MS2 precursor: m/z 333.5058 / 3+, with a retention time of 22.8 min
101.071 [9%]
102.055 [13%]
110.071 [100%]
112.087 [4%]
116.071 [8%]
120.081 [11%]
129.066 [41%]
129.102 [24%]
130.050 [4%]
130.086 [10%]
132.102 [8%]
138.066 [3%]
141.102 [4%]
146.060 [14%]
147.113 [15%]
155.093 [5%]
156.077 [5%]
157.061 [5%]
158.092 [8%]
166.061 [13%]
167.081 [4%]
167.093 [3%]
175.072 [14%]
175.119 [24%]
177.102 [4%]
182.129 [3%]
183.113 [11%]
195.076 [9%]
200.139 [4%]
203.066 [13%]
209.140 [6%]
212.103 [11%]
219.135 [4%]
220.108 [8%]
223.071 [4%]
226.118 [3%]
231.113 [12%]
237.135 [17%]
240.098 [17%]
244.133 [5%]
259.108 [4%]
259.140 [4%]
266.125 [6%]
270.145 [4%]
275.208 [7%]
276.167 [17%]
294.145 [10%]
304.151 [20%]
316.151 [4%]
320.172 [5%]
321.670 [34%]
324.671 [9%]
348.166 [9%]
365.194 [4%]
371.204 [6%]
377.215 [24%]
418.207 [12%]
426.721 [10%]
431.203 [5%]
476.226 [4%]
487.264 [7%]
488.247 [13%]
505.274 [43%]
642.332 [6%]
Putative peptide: EQVHQTTR (99%)
Formula: C40H67N15O15; Theoretical neutral mass: 997.4941 Da; Share of listed intensity explained: 51%; Bond coverage: 6 of 7; From protein: Keratin, type I cytoskeletal 17 (KRT17, Q04695); Position in protein: 425-432; Species: Homo sapiens; Neutral mass: 997.496 Da; Residues the ladder does not order: E1-Q2
Peak identities: imm(Q) (101.071), a(1) (102.055), imm(H) (110.071), imm(R-NH3) (112.087), y(1)-NH3 (158.092), y(1) (175.119), internal VH-CO (209.140), internal VH (237.135), b(2)-H2O (240.098), y(4)-H2O 2+ (244.133), y(2)-NH3 (259.140), internal HQ (266.125), y(2) (276.167), y(5) 2+ (321.670), internal QVH (365.194), y(6) 2+ (371.204), y(3) (377.215), y(7)-NH3 2+ (426.721), b(4)-H2O (476.226), y(4)-H2O (487.264), y(4)-NH3 (488.247), y(4) (505.274), y(5) (642.332)

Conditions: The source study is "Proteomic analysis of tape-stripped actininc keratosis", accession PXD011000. The sample under study is from Homo sapiens. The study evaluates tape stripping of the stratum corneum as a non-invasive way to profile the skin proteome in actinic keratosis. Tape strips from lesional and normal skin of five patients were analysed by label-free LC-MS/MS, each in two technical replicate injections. The sample: material: skin stratum corneum (tape strip); clinical group: actinic keratosis lesion. Digested with trypsin. Note that the data were acquired on Q Exactive with HCD fragmentation.